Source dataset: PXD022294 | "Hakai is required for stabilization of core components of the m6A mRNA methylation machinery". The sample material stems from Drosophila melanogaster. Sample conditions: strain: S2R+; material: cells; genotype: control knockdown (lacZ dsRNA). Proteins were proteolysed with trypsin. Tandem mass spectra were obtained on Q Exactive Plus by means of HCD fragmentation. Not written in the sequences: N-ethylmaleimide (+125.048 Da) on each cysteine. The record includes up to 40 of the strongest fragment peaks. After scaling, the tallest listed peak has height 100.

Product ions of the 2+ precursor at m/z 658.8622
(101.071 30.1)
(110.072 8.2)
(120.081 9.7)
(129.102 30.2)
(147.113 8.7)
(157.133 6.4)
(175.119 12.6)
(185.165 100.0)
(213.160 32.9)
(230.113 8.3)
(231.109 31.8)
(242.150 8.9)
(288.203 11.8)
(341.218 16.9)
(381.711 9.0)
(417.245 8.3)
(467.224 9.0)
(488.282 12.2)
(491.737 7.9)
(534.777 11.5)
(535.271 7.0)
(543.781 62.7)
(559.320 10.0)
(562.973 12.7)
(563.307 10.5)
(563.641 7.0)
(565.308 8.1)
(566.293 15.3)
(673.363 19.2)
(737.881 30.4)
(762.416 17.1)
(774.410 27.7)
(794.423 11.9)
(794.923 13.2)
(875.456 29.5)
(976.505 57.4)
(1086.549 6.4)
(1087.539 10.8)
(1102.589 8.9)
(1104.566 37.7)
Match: VIQTTTNAAELR
ID confidence: 0.99
Modified residues: none
Mass error: +0.2 ppm
Share of listed intensity explained: 65%
Bonds covered: 10 of 11
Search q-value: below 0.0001
Ions assigned:
(101.071 30.1) Imm-Q
(110.072 8.2) ?
(120.081 9.7) ?
(129.102 30.2) ?
(147.113 8.7) ?
(157.133 6.4) ?
(175.119 12.6) y1
(185.165 100.0) a2
(213.160 32.9) b2
(230.113 8.3) internal QT
(231.109 31.8) ?
(242.150 8.9) internal IQ
(288.203 11.8) y2
(341.218 16.9) b3
(381.711 9.0) ?
(417.245 8.3) y3
(467.224 9.0) ?
(488.282 12.2) y4
(491.737 7.9) ?
(534.777 11.5) ?
(535.271 7.0) ?
(543.781 62.7) y10-H2O^2+
(559.320 10.0) y5
(562.973 12.7) ?
(563.307 10.5) ?
(563.641 7.0) ?
(565.308 8.1) ?
(566.293 15.3) ?
(673.363 19.2) y6
(737.881 30.4) ?
(762.416 17.1) ?
(774.410 27.7) y7
(794.423 11.9) ?
(794.923 13.2) ?
(875.456 29.5) y8
(976.505 57.4) y9
(1086.549 6.4) y10-H2O
(1087.539 10.8) y10-NH3
(1102.589 8.9) ?
(1104.566 37.7) y10